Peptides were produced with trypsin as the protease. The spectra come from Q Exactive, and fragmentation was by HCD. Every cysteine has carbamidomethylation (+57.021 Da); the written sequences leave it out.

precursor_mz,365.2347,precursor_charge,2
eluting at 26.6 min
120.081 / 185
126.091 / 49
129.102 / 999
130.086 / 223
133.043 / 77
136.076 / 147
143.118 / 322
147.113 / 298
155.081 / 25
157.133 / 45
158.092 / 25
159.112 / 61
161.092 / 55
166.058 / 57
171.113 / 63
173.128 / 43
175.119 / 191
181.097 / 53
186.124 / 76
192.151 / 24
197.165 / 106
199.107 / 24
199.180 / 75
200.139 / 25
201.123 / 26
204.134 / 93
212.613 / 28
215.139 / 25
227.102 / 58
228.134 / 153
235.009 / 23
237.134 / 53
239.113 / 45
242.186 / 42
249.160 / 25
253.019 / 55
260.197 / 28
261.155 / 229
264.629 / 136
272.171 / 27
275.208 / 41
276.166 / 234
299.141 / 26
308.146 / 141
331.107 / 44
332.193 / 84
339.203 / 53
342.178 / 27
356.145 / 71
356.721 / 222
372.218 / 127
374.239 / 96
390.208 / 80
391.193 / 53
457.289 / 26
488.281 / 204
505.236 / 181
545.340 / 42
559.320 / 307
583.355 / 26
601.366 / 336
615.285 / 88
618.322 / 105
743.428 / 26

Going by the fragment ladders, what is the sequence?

At charge 2+, a precursor m/z of 365.2347 gives a neutral mass of 728.455 Da.

Start at 19.018 (water plus a proton) and follow the y series from the C-terminus:
y1 147.113: +128.095 = K
y2 204.134: +57.021 = G
y3 261.155: +57.021 = G
y4 374.239: +113.084 = L/I
y5 488.281: +114.042 = N
y6 601.366: +113.085 = L/I
Difference between MH+ and the last y ion: 128.10 = K

b series from the N-terminal end, starting value H+ (1.007):
b2 242.186: +241.179 = a mass that would fit K + L/I
b 583.355: +341.169 = a stretch that the mass alone does not identify
From the final b ion to the whole peptide (MH+ minus water): 128.10 = K

Match: KLNIGGK, calculated mass 728.454 Da. Caveat: nothing in these steps tells L from I.

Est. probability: 99%
Matched peaks:
y1-H2O 129.10
y6 601.37
y1 147.11
y3 261.16
y1-NH3 130.09
p-NH3++ 356.72
y5 488.28
int. IGG 228.13
y4 374.24
y2 204.13
y2-H2O 186.12
b3-NH3 339.20
b2 242.19
int. NIGG 342.18
b6 583.36